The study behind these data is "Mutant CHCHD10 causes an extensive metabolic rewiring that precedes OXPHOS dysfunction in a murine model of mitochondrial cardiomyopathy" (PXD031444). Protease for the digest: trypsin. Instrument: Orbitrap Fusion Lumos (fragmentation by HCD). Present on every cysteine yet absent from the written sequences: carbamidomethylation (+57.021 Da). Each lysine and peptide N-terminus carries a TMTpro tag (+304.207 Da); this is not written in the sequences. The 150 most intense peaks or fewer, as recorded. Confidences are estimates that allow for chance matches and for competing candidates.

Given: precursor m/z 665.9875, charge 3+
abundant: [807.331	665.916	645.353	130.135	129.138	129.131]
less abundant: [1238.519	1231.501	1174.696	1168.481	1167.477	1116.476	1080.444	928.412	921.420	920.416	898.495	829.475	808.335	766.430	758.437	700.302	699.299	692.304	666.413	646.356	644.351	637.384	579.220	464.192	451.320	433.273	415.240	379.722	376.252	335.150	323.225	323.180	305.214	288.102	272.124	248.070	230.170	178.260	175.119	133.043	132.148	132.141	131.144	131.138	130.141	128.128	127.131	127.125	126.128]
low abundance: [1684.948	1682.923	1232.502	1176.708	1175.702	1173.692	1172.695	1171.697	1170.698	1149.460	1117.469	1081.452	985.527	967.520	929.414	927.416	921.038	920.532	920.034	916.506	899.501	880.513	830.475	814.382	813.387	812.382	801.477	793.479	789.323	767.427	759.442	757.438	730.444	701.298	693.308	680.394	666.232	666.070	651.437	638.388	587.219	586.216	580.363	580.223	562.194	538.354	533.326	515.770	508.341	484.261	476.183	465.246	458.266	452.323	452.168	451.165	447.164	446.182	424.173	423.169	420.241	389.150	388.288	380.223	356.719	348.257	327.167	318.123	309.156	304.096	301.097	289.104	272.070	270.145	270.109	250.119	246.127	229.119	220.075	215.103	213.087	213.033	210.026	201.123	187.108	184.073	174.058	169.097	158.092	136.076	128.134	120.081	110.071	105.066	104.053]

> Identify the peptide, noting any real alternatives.
AGPDLASCLDIDECR, confident, 99%

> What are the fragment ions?
175.119 (y(1)); 335.150 (y(2)); 464.192 (y(3)); 579.220 (y(4)); 692.304 (y(5)); 807.331 (y(6)); 920.416 (y(7)); 1080.444 (y(8)); 1167.477 (y(9)); 1238.519 (y(10)); 376.252 (b(1)); 433.273 (b(2)); 645.353 (b(4)); 758.437 (b(5)); 829.475 (b(6)); 916.506 (b(7)); 158.092 (y(1)-NH3); 318.123 (y(2)-NH3); 446.182 (y(3)-H2O); 447.164 (y(3)-NH3); 562.194 (y(4)-NH3); 789.323 (y(6)-H2O); 1149.460 (y(9)-H2O); 898.495 (b(7)-H2O); 348.257 (a(1)); 730.444 (a(5)); 801.477 (a(6)); 201.123 (internal DL-CO); 213.087 (internal PD); 220.075 (internal SC-CO); 229.119 (internal DL); 248.070 (internal SC); 270.109 (internal GPD); 389.150 (internal CLD); 476.183 (internal SCLD); 133.043 (C(cam) immonium); 305.214 (intact tag); 126.128 (tag reporter); 127.125 (tag reporter); 127.131 (tag reporter); 128.128 (tag reporter); 128.134 (tag reporter); 129.131 (tag reporter); 129.138 (tag reporter); 130.135 (tag reporter); 130.141 (tag reporter); 131.138 (tag reporter); 131.144 (tag reporter); 132.141 (tag reporter); 132.148 (tag reporter); 580.223 (y(4) iso1); 646.356 (b(4) iso1); 693.308 (y(5) iso1); 759.442 (b(5) iso1); 808.335 (y(6) iso1); 830.475 (b(6) iso1); 899.501 (b(7)-H2O iso1); 921.420 (y(7) iso1); 1081.452 (y(8) iso1); 1168.481 (y(9) iso1)

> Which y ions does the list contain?
y1, y2, y3, y4, y5, y6, y7, y8, y9 and y10.

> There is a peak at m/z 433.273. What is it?
m/z 433.273 = b(2); the first 2 residues (AG), charge 1+.